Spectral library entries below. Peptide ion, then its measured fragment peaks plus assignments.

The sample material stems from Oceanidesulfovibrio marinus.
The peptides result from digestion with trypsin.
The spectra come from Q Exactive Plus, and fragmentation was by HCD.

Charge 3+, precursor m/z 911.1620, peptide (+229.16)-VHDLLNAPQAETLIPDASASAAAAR
101.197	3	?
109.718	3	?
175.119	5	y1
213.087	5	internal PD
226.118	15	internal PQ
230.170	5	intact tag
248.180	3	?
284.123	4	internal PDA
297.155	11	internal APQ
347.707	2	b4++
376.275	4	?
416.234	4	?
426.197	11	internal PQAE
461.270	10	b6++
494.245	8	y11++
496.789	17	b7++
509.234	13	?
527.245	5	internal PQAET
545.316	4	b8++
546.296	3	y6
581.323	6	b3
600.833	5	b9-NH3++
609.345	19	b9++
640.328	3	internal PQAETL
644.863	18	b10++
690.873	5	?
691.375	10	?
694.408	5	b4
700.872	2	b11-NH3++
704.367	3	y8
709.384	17	b11++
737.897	4	?
742.395	5	?
743.425	3	?
745.440	4	?
750.903	53	b12-H2O++
759.909	15	b12++
775.404	15	y9
783.905	3	?
784.407	7	?
793.447	2	?
807.437	3	?
807.495	5	b5
807.947	4	?
808.509	3	?
819.925	3	?
878.999	3	?
889.484	3	?
889.812	6	?
890.451	3	?
890.468	3	?
904.797	5	?
921.535	14	b6
987.484	100	y11
992.571	38	b7
994.590	3	?
994.987	4	?
998.583	3	?
1100.568	16	y12
1158.079	3	?
1163.584	3	?
1213.652	4	y13
1287.134	3	?
1314.700	4	y14
How sure: 0.99

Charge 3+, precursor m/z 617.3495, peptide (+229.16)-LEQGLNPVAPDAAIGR
110.071	22	?
120.081	21	?
136.076	16	?
143.118	6	internal GL-CO
155.081	10	?
156.077	9	?
159.091	15	?
167.081	6	?
169.133	61	internal PV-CO
171.113	8	internal GL
175.119	21	y1
197.128	31	internal PV
213.087	12	internal PD
215.066	8	?
228.134	8	internal LN
230.170	30	intact tag
232.140	8	y2
235.119	8	?
248.181	8	?
253.129	11	?
268.165	22	internal PVA
284.123	7	internal APD
285.155	6	internal GLN
286.103	15	?
291.108	9	?
300.680	7	?
311.170	6	internal NPV
329.191	12	?
343.254	10	b1
350.192	27	y7++
355.160	10	internal APDA
376.275	48	?
378.141	8	?
385.733	10	?
442.754	8	?
447.310	8	?
460.287	6	?
472.295	14	b2
483.771	13	y10++
487.297	52	y5
489.357	13	?
491.280	16	?
518.304	8	?
585.292	7	y6-NH3
600.354	23	b3
602.328	15	y6
602.443	8	?
604.313	14	?
657.376	80	b4
699.377	95	y7
703.382	16	?
742.462	17	?
770.402	60	?
770.475	12	?
771.417	25	?
839.479	6	?
845.452	8	?
856.513	9	a6
869.482	14	y9
884.503	100	b6
966.536	31	y10
981.522	8	?
1080.584	6	y11
1091.546	6	?
How sure: 0.99